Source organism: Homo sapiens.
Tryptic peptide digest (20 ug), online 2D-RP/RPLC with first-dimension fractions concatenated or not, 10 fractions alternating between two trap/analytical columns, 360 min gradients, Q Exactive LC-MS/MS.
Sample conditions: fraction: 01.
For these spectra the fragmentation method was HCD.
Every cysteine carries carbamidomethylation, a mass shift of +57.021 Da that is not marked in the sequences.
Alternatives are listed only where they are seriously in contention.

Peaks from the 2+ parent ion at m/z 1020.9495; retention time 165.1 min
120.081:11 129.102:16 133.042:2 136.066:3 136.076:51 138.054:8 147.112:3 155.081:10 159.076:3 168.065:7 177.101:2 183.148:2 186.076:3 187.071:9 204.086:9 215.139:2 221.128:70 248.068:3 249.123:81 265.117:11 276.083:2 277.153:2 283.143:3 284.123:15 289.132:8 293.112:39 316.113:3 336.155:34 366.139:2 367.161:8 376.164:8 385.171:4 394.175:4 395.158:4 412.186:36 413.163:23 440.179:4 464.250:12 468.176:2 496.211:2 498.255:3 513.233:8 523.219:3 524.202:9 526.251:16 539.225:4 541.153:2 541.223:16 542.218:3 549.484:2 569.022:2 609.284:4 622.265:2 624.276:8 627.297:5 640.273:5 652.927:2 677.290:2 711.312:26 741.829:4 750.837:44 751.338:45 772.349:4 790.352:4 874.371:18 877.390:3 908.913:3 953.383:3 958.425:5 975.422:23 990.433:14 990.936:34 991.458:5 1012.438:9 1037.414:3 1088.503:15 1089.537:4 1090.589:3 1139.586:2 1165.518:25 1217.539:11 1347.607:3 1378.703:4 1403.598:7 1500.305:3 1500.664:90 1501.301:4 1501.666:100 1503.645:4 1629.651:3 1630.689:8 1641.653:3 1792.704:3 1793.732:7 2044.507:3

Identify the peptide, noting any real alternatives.
TFYEPGEEITYSCKPGY (0.99)

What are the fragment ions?
y_3 336.155, y_4 464.250, y_5 624.276, y_6 711.312, y_7 874.371, y_8 975.422, y_9 1088.503, y_10 1217.539, y_10(2+) 609.284, y_12 1403.598, y_13 1500.664, y_13(2+) 750.837, b_2 249.123, b_3 412.186, b_4 541.223, b_8 953.383, y_13-18(2+) 741.829, b_3-18 394.175, b_4-18 523.219, b_6-18 677.290, a_2 221.128, a_4 513.233, precursor-17(2+) 1012.438, internal PG 155.081, internal GE-28 159.076, internal GE 187.071, internal IT 215.139, internal SC 248.068, internal TY 265.117, internal EPG 284.123, internal CK 289.132, internal YE 293.112, internal GEE 316.113, internal SCK 376.164, internal EPGE 413.163, internal FYE 440.179, internal PGEEI 526.251, internal YSCK 539.225, internal PGEEIT 627.297, immonium F 120.081, immonium C(cam) 133.042, immonium Y 136.076, y_13(2+) 13C 751.338, y_13 13C 1501.666

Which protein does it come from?
Beta-2-glycoprotein 1 (APOH, P02749), residues 39 to 55.

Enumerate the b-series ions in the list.
b2, b3, b4 and b8.

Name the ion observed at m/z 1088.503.
Peak m/z 1088.503 -> y_9: the last 9 residues (ITYSCKPGY), charge 1+.